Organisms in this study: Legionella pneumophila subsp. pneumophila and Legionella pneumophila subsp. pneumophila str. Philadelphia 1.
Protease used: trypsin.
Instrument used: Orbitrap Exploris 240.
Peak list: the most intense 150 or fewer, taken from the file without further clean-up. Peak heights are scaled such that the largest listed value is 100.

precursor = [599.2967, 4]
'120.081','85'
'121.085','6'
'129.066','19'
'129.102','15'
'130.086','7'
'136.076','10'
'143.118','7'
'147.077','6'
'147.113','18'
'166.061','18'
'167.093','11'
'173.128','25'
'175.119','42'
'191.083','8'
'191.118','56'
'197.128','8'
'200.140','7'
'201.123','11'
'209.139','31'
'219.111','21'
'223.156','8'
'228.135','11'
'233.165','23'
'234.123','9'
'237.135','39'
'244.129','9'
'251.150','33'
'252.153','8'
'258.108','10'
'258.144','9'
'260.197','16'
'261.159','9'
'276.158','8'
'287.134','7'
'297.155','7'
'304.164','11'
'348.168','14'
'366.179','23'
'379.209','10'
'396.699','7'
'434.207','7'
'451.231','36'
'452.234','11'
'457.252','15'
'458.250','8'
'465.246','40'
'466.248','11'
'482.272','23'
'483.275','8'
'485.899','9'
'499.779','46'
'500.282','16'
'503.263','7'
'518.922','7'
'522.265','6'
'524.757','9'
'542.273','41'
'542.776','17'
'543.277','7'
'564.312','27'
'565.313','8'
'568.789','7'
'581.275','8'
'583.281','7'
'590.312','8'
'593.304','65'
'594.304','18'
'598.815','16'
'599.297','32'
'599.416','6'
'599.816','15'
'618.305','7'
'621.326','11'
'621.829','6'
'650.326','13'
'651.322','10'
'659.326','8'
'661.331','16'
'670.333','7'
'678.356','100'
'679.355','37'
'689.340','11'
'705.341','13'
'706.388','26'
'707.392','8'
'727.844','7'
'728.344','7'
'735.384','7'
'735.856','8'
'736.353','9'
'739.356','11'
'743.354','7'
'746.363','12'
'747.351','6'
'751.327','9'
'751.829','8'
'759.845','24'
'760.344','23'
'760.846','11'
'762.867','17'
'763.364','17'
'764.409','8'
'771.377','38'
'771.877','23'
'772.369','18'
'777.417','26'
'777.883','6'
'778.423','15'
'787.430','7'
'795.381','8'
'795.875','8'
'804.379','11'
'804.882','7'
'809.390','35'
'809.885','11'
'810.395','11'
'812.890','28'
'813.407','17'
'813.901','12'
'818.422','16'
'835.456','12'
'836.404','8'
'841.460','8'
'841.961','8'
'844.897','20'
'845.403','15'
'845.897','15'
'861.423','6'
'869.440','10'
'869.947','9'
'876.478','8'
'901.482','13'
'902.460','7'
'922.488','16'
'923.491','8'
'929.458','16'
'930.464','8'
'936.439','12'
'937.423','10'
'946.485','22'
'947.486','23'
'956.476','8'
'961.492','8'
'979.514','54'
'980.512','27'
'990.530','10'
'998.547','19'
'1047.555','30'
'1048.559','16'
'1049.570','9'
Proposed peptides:
1. HVEVQIM[+15.9949]ADNH[+57.0215]GNVVNLFER: moderate, 80%
2. HVEVQIM[+15.9949]AD[+57.0215]NHGNVVNLFER: very low, 5%
Same sequence; the site is what is uncertain.
Organism: Legionella pneumophila
Measured neutral mass: 2393.158 Da
Annotation, assuming the first: 175.119 is y1 | 304.164 is y2 | 451.231 is y3 | 564.312 is y4 | 678.356 is y5 | 777.417 is y6 | 876.478 is y7 | 990.530 is y8 | 1047.555 is y9 | 621.326 is y10(2+) | 735.856 is y12(2+) | 771.377 is y13(2+) | 844.897 is y14(2+) | 237.135 is b2 | 366.179 is b3 | 465.246 is b4 | 593.304 is b5 | 297.155 is b5(2+) | 706.388 is b6 | 759.845 is b13(2+) | 809.390 is b14(2+) | 287.134 is y2-NH3 | 434.207 is y3-NH3 | 661.331 is y5-NH3 | 762.867 is y13-NH3(2+) | 812.890 is y14-CH4SO(2+) | 956.476 is y16-H2O(2+) | 348.168 is b3-H2O | 836.404 is b7-NH3 | 751.327 is b13-NH3(2+) | 209.139 is a2 | 565.313 is a5 | 599.297 is prec(4+) | 200.140 is internal VQ-CO | 228.135 is internal VQ | 233.165 is internal LF-CO | 261.159 is internal LF | 120.081 is Imm-F | 121.085 is Imm-F M+1 | 452.234 is y3 M+1 | 466.248 is b4 M+1 | 594.304 is b5 M+1 | 621.829 is y10(2+) M+1 | 679.355 is y5 M+1 | 707.392 is b6 M+1 | 736.353 is y12(2+) M+1 | 751.829 is b13-NH3(2+) M+1 | 760.344 is b13(2+) M+1 | 760.846 is b13(2+) M+2 | 763.364 is y13-NH3(2+) M+1 | 771.877 is y13(2+) M+1 | 778.423 is y6 M+1 | 809.885 is b14(2+) M+1 | 845.403 is y14(2+) M+1 | 1048.559 is y9 M+1 | 1049.570 is y9 M+2